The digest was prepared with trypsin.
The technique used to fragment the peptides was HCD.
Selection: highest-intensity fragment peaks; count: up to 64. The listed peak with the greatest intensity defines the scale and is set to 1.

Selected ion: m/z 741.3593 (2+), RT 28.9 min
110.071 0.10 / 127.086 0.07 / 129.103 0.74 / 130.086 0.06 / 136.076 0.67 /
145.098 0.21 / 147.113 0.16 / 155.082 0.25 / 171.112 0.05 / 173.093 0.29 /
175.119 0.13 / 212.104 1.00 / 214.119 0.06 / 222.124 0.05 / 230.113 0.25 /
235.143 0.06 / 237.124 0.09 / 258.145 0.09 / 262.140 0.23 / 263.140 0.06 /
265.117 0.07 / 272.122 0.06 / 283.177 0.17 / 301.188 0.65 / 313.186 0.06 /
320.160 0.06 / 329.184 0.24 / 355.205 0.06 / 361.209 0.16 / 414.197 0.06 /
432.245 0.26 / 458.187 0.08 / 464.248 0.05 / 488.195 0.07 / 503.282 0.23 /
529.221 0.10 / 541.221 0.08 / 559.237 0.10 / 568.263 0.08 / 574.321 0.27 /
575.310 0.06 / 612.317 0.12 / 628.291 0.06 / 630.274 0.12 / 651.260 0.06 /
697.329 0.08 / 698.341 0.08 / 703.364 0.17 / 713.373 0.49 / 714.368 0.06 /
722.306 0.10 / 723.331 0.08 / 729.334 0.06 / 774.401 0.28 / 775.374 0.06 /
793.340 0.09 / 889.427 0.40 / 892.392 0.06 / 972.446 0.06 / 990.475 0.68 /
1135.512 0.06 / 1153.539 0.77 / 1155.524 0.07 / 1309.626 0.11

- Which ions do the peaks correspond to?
  147.113 [y1], 262.140 [y2], 361.209 [y3], 432.245 [y4], 503.282 [y5], 574.321 [y6], 703.364 [y7], 774.401 [y8], 889.427 [y9], 990.475 [y10], 1153.539 [y11], 1309.626 [y13], 173.093 [b2], 230.113 [b3], 329.184 [b4], 129.103 [y1-18], 130.086 [y1-17], 568.263 [y11-18^2], 697.329 [y14-17^2], 155.082 [b2-18], 212.104 [b3-18], 145.098 [a2], 301.188 [a4], 171.112 [int. AV], 214.119 [int. AAA], 235.143 [int. VY-28], 237.124 [int. YT-28], 258.145 [int. TGV], 263.140 [int. VY], 265.117 [int. YT], 272.122 [int. AEA], 313.186 [int. AAAV], 320.160 [int. GVY], 136.076 [immonium Y]

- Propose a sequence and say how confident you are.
  #1 ATGVYTDAEAAAVDK | near certain, 99%

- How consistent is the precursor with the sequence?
  By calculation the m/z is 741.3596, which means an error of -0.3 ppm.